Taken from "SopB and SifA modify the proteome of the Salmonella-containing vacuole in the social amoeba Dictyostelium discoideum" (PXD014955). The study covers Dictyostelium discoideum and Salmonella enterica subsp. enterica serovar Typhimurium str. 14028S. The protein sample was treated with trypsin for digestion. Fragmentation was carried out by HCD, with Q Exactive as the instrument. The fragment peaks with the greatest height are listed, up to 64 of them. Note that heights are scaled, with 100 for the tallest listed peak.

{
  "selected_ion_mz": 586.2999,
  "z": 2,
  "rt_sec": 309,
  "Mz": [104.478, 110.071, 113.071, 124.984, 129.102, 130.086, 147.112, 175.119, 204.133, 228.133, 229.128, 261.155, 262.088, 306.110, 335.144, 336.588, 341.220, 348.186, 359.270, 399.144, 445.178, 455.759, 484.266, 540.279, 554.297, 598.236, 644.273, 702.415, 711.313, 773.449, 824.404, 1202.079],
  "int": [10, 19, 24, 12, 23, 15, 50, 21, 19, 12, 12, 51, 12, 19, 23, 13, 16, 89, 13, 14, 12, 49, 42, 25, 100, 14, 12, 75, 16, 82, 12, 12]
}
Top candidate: [Carbamidomethyl]-M[Oxidation]GHAGAIISGGK 85%
Mods: carbamidomethylation on the N-terminus and oxidation on M1
Formula: C48H82N16O16S
Calculated monoisotopic mass: 1170.5815 Da
Error: +3.2 ppm
Bonds covered: 10 of 11
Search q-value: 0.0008
Protein's organism: Dictyostelium discoideum
Order taken from the database: G5-A6
Labelled peaks: immonium H = 110.071, y1-18 = 129.102, y1-17 = 130.086, y1 = 147.112, y2 = 204.133, y3 = 261.155, b2 = 262.088, b3-64 = 335.144, y4 = 348.186, b3 = 399.144, y10^2 = 455.759, y11^2 = 484.266, precursor-64^2 = 554.297, b6 = 598.236, y8 = 702.415, b7 = 711.313, y9 = 773.449, b8 = 824.404